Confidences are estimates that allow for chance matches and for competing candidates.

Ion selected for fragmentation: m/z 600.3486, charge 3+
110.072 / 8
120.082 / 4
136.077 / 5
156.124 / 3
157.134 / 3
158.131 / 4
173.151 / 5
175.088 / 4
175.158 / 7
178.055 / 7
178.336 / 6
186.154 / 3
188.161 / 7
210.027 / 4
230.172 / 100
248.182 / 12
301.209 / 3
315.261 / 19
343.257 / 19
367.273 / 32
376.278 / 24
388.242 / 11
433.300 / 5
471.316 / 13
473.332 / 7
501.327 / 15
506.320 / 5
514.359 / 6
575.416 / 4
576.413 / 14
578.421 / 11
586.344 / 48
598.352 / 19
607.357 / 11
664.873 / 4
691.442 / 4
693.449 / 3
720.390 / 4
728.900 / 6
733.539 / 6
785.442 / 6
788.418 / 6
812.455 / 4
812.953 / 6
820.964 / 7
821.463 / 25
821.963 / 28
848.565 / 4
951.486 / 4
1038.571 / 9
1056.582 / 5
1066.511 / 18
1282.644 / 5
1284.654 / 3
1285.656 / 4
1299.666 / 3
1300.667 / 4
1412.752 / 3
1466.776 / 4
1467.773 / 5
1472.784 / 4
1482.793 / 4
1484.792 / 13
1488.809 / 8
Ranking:
1. (+229.16)-IQDW(+15.99)YDK(+229.16)K(+229.16) | 90%
Molecular formula: C75[13C]12H134N15[15N]3O22
Calculated mass: 1798.0234 Da
Intensity explained: 53%
Bonds covered: 7 of 7
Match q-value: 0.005
Observed mass: 1798.024 Da
Residues whose order the peaks leave open: none
Marked peaks: 230.172 whole tag | 586.344 b3 | 367.273 y2^2 | 376.278 y1 | 598.352 y5-18^2 | 343.257 b1 | 315.261 a1 | 1066.511 b6 | 471.316 b2 | 607.357 y5^2 | 728.900 y7^2 | 733.539 y2 | 788.418 b4 | 506.320 y4^2 | 136.077 immonium Y | 720.390 y7-17^2 | 848.565 y3 | 951.486 b5 | 664.873 y6^2

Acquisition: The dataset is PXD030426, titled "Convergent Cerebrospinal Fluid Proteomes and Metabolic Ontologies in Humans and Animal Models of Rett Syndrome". Species listed for the study: Homo sapiens and Rattus norvegicus. Cleaved with trypsin. The fragmentation method was HCD, and the measurements were made on Orbitrap Fusion Lumos.